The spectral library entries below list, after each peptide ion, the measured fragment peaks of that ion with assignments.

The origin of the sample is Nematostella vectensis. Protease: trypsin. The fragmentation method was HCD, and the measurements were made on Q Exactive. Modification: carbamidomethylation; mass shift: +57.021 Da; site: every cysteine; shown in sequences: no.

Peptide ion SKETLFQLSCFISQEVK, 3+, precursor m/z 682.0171
147.1126; 21 = y1+,
159.0915; 7,
165.1026; 11,
171.1124; 7,
175.1190; 7,
187.1436; 10 = int(TL-CO),
197.1281; 10 = int(TL-H2O),
201.1232; 12 = int(LS),
213.0866; 7,
214.1550; 8 = int(QL-CO),
215.1390; 10 = int(TL),
216.0981; 13 = int(SQ),
216.1333; 19 = b2+,
233.1644; 21 = int(LF-CO),
242.1495; 7 = int(QL),
246.1813; 21 = y2+,
248.0695; 13 = int(SC),
261.1591; 9 = int(LF),
276.1339; 32 = int(FQ),
280.1096; 14 = int(CF-CO),
304.1289; 7,
308.1058; 9 = int(CF),
311.1704; 7 = int(QLS-H2O),
326.1722; 8,
327.1679; 7 = b3-H2O+,
328.1131; 7,
329.1809; 6 = int(QLS),
345.1398; 20 = int(SQE),
345.1785; 6 = b3+,
357.1746; 7 = int(QEV),
357.2132; 12 = y3-H2O+,
362.2041; 7 = int(TLF),
375.2241; 12 = y3+,
389.2168; 7 = int(LFQ),
395.1391; 9 = int(SCF),
417.7205; 7 = b7++,
444.2079; 7 = int(SQEV),
446.2224; 8 = b4+,
458.2285; 9,
486.2572; 8 = y4-NH3+,
488.7485; 5,
503.2801; 7 = y4+,
541.2981; 9 = b5-H2O+,
559.3118; 27 = b5+,
560.3055; 6,
590.3146; 100 = y5+,
616.3646; 12,
688.3644; 11 = b6-H2O+,
703.3986; 59 = y6+,
706.3779; 24 = b6+,
816.4227; 8 = b7-H2O+,
817.4211; 9,
834.4340; 39 = b7+,
850.4661; 61 = y7+,
858.7746; 7,
882.4424; 7,
947.5157; 12 = b8+,
976.4908; 8,
993.4654; 7 = y8-NH3+,
1010.4954; 49 = y8+,
1016.5335; 6 = b9-H2O+,
1079.5145; 6 = y9-H2O+,
1097.5269; 53 = y9+,
1210.6167; 17 = y10+
Estimated probability: 99%

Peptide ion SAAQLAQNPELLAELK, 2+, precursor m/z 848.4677
129.1022; 48 = y1-H2O+,
130.0863; 21 = y1-NH3+,
131.0820; 15 = a2+,
132.0769; 19,
136.0758; 21,
147.1128; 41 = y1+,
159.0764; 50 = b2+,
185.1649; 66,
187.1440; 20,
200.1028; 70 = int(AQ),
201.1228; 19,
213.1598; 37,
214.1606; 15,
216.0975; 42,
226.0824; 23,
228.1340; 18,
230.1135; 37 = b3+,
243.1091; 87 = int(QN),
244.1660; 17,
247.1400; 27,
260.1971; 28 = y2+,
271.1400; 18 = int(AAQ),
287.1711; 35,
313.1860; 28 = int(AQL),
315.1664; 21,
327.2042; 17,
342.1774; 39,
344.2287; 15,
358.1710; 47 = b4+,
360.2249; 22,
426.2343; 16,
436.2203; 15,
443.2572; 16,
453.2439; 22 = b5-H2O+,
454.2298; 26 = b5-NH3+,
455.2635; 35,
460.2776; 32 = y4+,
471.2571; 35 = b5+,
497.1961; 15,
542.2938; 19 = b6+,
548.2853; 17,
549.2873; 18,
550.2839; 18,
573.3599; 24 = y5+,
686.4453; 15 = y6+,
724.8947; 21,
725.3897; 22,
796.3478; 19,
912.5396; 96 = y8+,
1026.4229; 16,
1026.6157; 46,
1027.4132; 30,
1028.4392; 34,
1098.6082; 18,
1137.6177; 23 = y10-NH3+,
1139.5311; 42,
1140.5321; 70,
1154.6423; 46 = y10+,
1225.6787; 100 = y11+,
1238.6039; 15,
1239.6019; 31,
1338.7648; 41 = y12+,
1448.7629; 22,
1449.7695; 27
Estimated probability: 99%

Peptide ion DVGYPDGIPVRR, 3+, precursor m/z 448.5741
99.0921; 2,
101.0713; 1,
110.0718; 7,
112.0872; 3 = R-NH3 immonium,
120.0808; 7,
127.0867; 13,
129.1023; 11,
130.0861; 5,
136.0756; 26 = Y immonium,
142.0864; 9,
143.1178; 6,
147.1126; 10,
157.1331; 2,
159.0915; 1,
167.0814; 3,
169.0980; 5,
170.0809; 3,
173.1287; 3,
175.1191; 17 = y1+,
185.0922; 1 = int(PD-CO),
187.1077; 100 = a2+,
193.0969; 13,
195.0765; 8,
201.1236; 5,
213.0871; 15 = int(PD),
215.1027; 21 = b2+,
215.1375; 1,
226.1183; 4,
248.1603; 1,
264.1740; 13 = y4++,
266.1502; 3,
270.1070; 7 = int(PDG),
272.1240; 11 = b3+,
272.1725; 1,
294.1813; 3,
308.1776; 3,
316.6920; 16,
349.2267; 48 = y6++,
355.1977; 6,
371.2391; 1,
383.1922; 2 = int(PDGI),
406.7389; 1 = y7++,
407.2471; 1,
409.2297; 1,
423.1895; 2,
423.2419; 1,
446.7562; 7 = y8-NH3++,
455.2667; 50 = y8++,
458.2508; 4,
460.7604; 1,
493.2960; 1,
510.3156; 8 = y4-NH3+,
520.2836; 1,
527.3427; 10 = y4+,
536.7957; 5 = y9++,
565.3092; 66 = y10++,
619.8331; 1,
680.4121; 3,
694.3864; 3,
697.4390; 3,
708.4360; 2,
753.4203; 1,
795.4492; 1 = y7-NH3+,
892.4984; 1 = y8-NH3+
Estimated probability: 99%